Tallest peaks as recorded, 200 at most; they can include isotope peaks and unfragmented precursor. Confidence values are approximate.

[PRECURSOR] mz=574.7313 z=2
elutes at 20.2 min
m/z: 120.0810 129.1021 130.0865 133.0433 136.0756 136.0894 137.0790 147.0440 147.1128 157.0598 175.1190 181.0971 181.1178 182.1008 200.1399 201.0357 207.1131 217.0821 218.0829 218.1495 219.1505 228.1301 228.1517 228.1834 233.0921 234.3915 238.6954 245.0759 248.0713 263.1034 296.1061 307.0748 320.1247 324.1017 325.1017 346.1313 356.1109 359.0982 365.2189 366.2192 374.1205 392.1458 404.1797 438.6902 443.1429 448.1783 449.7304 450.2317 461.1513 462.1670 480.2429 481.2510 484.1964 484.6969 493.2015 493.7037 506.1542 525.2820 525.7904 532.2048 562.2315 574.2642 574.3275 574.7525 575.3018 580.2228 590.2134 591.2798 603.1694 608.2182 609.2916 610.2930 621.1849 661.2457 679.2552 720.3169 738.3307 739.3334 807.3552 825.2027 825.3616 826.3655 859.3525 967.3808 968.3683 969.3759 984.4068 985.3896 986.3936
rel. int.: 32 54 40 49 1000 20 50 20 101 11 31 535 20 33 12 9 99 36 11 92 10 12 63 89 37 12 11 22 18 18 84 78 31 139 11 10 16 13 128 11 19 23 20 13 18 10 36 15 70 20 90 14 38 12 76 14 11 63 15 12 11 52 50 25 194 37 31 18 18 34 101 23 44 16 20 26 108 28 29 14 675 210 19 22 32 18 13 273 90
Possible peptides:
1. YC[Carbamidomethyl]SEEDFAK | 99%
Mods: carbamidomethylation on C2
Calculated monoisotopic mass: 1147.4492 Da
Precursor error: -1.0 ppm
Backbone bonds with an ion: 8 of 8
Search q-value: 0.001
Protein: Binder of sperm protein homolog 1 (BSPH1, F7BI87)
Observed mass: 1147.448 Da
Annotation: 136.0756 = Imm-Y; 825.3616 = y7; 985.3896 = y8; 826.3655 = y7 isotope; 324.1017 = b2; 365.2189 = y3; 738.3307 = y6; 147.1128 = y1; 609.2916 = y5; 218.1495 = y2; 480.2429 = y4; 986.3936 = y8 isotope; 296.1061 = a2; 493.2015 = y8++; 461.1513 = int. SEED; 129.1021 = y1-H2O; 137.0790 = Imm-Y isotope; 133.0433 = Imm-C(cam); 130.0865 = y1-NH3; 484.1964 = y8-H2O++; 217.0821 = int. SE; 120.0810 = Imm-F; 968.3683 = y8-NH3; 807.3552 = y7-H2O; 739.3334 = y6 isotope; 720.3169 = y6-H2O; 610.2930 = y5 isotope; 392.1458 = int. EDF; 245.0759 = int. ED; 967.3808 = y8-H2O; 404.1797 = y7-H2O++; 374.1205 = int. EED; 969.3759 = y8-NH3 isotope; 263.1034 = int. DF; 591.2798 = y5-H2O; 248.0713 = int. C[Carbamidomethyl]S; 356.1109 = int. EED-H2O; 493.7037 = y8++ isotope; 481.2510 = y4 isotope; 200.1399 = y2-H2O; 484.6969 = y8-H2O++ isotope; 366.2192 = y3 isotope; 325.1017 = b2 isotope; 218.0829 = int. SE isotope; 506.1542 = int. C[Carbamidomethyl]SEE; 219.1505 = y2 isotope

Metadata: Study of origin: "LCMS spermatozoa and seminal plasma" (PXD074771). Sample species: Equus caballus. Sample conditions: material: spermatozoa (semen pellet). The protease here was trypsin. For these measurements the instrument was Q Exactive HF and fragmentation was done by HCD.